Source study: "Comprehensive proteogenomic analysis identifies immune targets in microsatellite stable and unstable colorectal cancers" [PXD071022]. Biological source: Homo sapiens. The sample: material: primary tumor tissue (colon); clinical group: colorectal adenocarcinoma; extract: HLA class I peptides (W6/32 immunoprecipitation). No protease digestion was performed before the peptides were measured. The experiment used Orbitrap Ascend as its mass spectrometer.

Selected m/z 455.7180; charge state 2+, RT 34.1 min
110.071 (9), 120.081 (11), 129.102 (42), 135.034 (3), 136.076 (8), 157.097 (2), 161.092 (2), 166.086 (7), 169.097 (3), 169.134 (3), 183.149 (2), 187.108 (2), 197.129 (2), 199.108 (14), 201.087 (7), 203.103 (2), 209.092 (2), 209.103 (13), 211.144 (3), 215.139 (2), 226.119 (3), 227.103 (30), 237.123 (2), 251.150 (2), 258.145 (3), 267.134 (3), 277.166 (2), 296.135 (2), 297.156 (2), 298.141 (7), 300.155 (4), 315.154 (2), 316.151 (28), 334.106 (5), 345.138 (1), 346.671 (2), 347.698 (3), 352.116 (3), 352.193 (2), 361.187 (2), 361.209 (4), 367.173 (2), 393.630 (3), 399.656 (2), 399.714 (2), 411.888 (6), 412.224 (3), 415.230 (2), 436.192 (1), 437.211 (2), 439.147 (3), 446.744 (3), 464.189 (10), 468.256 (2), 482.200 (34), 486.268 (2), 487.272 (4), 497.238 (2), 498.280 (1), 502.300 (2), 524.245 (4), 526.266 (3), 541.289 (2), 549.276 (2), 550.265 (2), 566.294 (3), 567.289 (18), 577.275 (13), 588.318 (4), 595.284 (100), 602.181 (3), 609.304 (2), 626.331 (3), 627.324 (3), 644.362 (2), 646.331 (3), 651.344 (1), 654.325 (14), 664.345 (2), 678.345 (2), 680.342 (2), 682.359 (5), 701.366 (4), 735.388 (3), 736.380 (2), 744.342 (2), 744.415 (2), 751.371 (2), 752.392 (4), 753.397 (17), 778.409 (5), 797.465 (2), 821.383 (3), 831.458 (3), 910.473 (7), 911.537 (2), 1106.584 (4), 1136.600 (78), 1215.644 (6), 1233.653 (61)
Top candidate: HASADLPEA
P(correct): 0.99
Lower-ranked matches: none
Modified residues: none; Intensity explained: 35%; Backbone bonds with an ion: 7 of 8; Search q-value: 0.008; From protein: Protein PRRC2B (PRRC2B, Q5JSZ5); Position in protein: 1498-1506; Organism: Homo sapiens; Neutral mass: 909.421 Da
Marked peaks:
| m/z | ion |
|---|---|
| 595.284 | b6 |
| 482.200 | b5 |
| 316.151 | y3 |
| 567.289 | a6 |
| 577.275 | b6-18 |
| 209.103 | b2 |
| 464.189 | b5-18 |
| 110.071 | Imm-H |
| 201.087 | y2-18 |
| 298.141 | y3-18 |
| 300.155 | int(ADL) |
| 821.383 | b8 |
| 296.135 | b3 |
| 367.173 | b4 |
| 346.671 | b7^2+ |
| 345.138 | int(ASAD) |